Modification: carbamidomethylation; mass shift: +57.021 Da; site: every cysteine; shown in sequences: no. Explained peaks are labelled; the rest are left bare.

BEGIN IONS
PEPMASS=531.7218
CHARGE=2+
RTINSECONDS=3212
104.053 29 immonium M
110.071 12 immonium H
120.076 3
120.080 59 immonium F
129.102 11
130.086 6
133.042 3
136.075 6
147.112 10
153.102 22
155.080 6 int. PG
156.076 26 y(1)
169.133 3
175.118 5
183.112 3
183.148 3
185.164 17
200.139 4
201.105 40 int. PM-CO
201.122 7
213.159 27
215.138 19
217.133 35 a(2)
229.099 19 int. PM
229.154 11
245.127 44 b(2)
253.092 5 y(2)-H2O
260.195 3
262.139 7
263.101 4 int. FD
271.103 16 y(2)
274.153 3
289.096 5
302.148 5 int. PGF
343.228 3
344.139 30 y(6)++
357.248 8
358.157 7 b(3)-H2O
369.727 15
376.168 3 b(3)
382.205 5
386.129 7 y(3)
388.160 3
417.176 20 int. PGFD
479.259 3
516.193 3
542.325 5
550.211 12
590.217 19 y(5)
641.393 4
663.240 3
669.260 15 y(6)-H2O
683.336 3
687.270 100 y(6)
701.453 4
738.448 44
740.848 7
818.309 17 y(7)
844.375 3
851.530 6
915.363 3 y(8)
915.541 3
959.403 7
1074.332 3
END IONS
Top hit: FPMPGFDDH
Assignment confidence: 0.99
Modified residues: none
Theoretical neutral mass: 1061.4277 Da
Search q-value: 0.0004
From protein: Serine hydroxymethyltransferase (LOC116295461, A0A6P8HUZ8)
Location: 487-495
Measured neutral mass: 1061.429 Da
Residues the ladder does not order: G5-F6

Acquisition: This sample is of Actinia fragacea origin. Sample details: extract: SDT buffer protein extract, trypsin digest. The digestion used trypsin. MS used: Q Exactive HF.